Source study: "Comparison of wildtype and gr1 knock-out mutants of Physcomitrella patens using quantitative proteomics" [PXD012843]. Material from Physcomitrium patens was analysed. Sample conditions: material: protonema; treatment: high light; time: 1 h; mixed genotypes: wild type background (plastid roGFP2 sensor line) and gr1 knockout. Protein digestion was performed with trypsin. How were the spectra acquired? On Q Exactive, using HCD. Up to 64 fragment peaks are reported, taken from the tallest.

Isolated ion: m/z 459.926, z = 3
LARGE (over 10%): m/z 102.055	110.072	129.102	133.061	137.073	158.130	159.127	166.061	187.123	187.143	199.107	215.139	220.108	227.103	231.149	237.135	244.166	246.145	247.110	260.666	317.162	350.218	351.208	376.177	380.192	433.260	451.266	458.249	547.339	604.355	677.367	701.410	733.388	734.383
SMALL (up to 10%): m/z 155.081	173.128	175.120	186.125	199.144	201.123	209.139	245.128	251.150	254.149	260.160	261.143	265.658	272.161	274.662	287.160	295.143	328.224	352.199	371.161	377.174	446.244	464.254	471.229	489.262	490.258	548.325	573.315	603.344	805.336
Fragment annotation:
* 244.166 = y2 +PK
* 547.339 = y4 +FR
* 604.355 = y5 +G
* 701.410 = y6 +P
* 351.208 = y6++
* 464.254 = y8++ +PE
* 237.135 = b2 +VH
* 350.218 = b3 +I
* 451.266 = b4 +T
* 548.325 = b5 +P
* 274.662 = b5++
* 677.367 = b6 +E
* 129.102 = y1-H2O
* 433.260 = b4-H2O
* 265.658 = b5-H2O++
* 209.139 = a2
* 155.081 = int(PG)
* 187.143 = int(IT-CO)
* 199.107 = int(TP)
* 215.139 = int(IT)
* 227.103 = int(PE)
* 251.150 = int(HI)
* 352.199 = int(HIT)
* 458.249 = int(PGFR)
* 102.055 = E immonium
* 110.072 = H immonium
Candidate: VHITPEPGFRPK - firm, 99%
Modifications: none
Molecular formula: C64H100N18O16
Calculated mass: 1376.7565 Da
Share of listed intensity explained: 57%
Protein's organism: Physcomitrium patens
Order not fixed by the main ion series: V1-H2, F9-R10, P11-K12